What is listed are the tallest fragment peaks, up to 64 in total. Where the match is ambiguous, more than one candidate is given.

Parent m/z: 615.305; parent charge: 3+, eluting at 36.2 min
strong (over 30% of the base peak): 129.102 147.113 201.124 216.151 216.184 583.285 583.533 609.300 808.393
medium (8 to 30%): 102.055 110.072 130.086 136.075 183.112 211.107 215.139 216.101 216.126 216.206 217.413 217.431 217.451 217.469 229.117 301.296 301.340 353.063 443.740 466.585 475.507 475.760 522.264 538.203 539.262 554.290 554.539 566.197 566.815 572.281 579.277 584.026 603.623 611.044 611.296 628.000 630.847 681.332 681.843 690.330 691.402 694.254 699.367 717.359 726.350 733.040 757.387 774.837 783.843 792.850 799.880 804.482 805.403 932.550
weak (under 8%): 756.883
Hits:
- EVCDHQAEQLSRTSLK (99%)
Modified residues: none; Formula: C75H126N24O28S; Monoisotopic mass: 1842.8894 Da; Measured neutral mass: 1842.893 Da; Order taken from the database: A7-E8, S11-S14
Ion assignments:
* 609.300 = parent-H2O+++
* 201.124 = a2+
* 808.393 = y14++
* 147.113 = y1+
* 129.102 = y1-H2O+
* 130.086 = y1-NH3+
* 110.072 = H immonium
* 630.847 = y11++
* 539.262 = y14+++
* 804.482 = y7+
* 783.843 = b14-H2O++
* 102.055 = a1+
* 566.815 = y10++
* 699.367 = y12++
* 694.254 = b6-H2O+
* 216.126 = y4-NH3++
* 799.880 = y14-NH3++
* 211.107 = b2-H2O+
* 691.402 = y6+
* 229.117 = b2+
* 792.850 = b14++
* 757.387 = y13++ M+1
* 572.281 = y15+++
* 932.550 = y8+
* 566.197 = b5-H2O+
* 756.883 = y13++

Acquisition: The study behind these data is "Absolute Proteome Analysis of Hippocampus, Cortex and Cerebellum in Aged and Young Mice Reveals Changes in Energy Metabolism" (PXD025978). The material is from Mus musculus. Recorded for this sample: strain: C57BL/10J; extract: SDS lysate, MED FASP LysC and trypsin digest. enzyme=trypsin. Precursors were fragmented using HCD; instrument: Q Exactive HF.